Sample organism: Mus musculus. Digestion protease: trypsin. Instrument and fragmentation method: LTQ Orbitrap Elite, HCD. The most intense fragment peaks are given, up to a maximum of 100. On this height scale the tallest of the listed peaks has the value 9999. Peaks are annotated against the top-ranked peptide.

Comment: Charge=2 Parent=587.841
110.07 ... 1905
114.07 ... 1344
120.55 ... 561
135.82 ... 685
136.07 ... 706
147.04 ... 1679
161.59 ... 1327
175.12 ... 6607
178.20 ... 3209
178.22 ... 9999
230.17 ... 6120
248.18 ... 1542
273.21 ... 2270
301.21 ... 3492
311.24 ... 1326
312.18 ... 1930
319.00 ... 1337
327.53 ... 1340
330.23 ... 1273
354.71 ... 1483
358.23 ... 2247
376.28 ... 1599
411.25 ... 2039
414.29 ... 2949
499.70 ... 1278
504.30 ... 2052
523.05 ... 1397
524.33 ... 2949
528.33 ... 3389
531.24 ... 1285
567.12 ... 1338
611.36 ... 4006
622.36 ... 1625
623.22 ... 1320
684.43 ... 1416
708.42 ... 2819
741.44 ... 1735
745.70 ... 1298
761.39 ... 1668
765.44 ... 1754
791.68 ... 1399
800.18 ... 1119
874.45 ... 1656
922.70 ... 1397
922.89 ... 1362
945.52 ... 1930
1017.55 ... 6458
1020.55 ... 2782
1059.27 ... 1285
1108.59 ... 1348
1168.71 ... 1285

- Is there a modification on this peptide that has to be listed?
  Yes, as follows: a TMT 6/10/11-plex tag on the N-terminus.

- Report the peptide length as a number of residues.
  Its length is 10 residues.

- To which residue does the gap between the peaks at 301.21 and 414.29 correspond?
  The residue matching the gap of 113.08 is leucine or isoleucine (L/I), residue mass 113.08.

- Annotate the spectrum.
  {"y1 +R": 175.12, "y8": 761.39, "b1 +[+229.1629]-A": 301.21, "b2 +L": 414.29, "b3 +N": 528.33, "b5 +VG": 684.43, "b6 +G": 741.44, "a1": 273.21, "tag ion": 230.17}

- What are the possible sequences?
  - [+229.1629]-ALNVGGTSAR (0.98)

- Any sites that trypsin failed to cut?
  None.

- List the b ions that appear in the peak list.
  b1, b2, b3, b5 and b6.

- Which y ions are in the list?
  y1 and y8.

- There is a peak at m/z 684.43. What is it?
  The peak at m/z 684.43 comes from b5, that is, the first 5 residues (ALNVG), charge 1+.